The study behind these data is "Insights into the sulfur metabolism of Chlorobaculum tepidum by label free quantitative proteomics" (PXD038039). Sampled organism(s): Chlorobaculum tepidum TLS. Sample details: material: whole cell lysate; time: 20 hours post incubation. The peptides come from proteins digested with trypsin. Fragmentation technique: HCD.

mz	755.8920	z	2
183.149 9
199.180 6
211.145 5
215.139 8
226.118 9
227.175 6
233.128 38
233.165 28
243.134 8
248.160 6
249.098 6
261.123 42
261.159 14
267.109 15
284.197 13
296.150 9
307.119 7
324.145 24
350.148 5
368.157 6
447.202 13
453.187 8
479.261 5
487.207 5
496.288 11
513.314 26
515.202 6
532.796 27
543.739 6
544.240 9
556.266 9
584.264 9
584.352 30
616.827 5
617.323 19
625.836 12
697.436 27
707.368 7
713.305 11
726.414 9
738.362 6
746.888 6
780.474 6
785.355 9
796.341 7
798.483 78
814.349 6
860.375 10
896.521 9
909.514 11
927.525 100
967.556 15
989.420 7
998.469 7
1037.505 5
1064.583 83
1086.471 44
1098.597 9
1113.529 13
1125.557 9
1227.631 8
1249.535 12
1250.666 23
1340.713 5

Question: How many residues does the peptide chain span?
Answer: Length: 12 residues.

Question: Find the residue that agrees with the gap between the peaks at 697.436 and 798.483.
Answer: The spacing of 101.047 matches threonine (T), whose residue mass is 101.048.

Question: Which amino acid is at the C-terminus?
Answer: Arginine, symbol R.

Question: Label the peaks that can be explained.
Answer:
927.525,y8
1064.583,y9
798.483,y7
261.123,b2
233.128,a2
584.352,y5
697.436,y6
532.796,y9 2+
513.314,y4
324.145,internal WH
1250.666,y10
617.323,y10-NH3 2+
267.109,internal HE
447.202,b3
625.836,y10 2+
496.288,y4-NH3
909.514,y8-H2O
713.305,b5
584.264,b4
556.266,a4
226.118,internal PQ
296.150,internal WH-CO
453.187,internal WHE
215.139,internal TI
707.368,y11 2+
998.469,b8
796.341,b6-H2O
746.888,p-H2O 2+
368.157,internal HET
249.098,internal HE-H2O
780.474,y7-H2O
814.349,b6
487.207,internal YWH
616.827,y10-H2O 2+
350.148,internal YW

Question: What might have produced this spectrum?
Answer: PYWHETIAPQIR [0.99]

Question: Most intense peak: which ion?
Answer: The peak at m/z 927.525 is assigned to y8, which represents the last 8 residues (ETIAPQIR), charge 1+.

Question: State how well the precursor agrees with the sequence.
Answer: The calculated value is m/z 755.8937, and the resulting error is -2.2 ppm.

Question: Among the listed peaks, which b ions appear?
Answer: b2, b3, b4, b5, b6 and b8.

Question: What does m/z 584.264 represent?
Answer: m/z 584.264 is assigned as b4, that is, the first 4 residues (PYWH), charge 1+.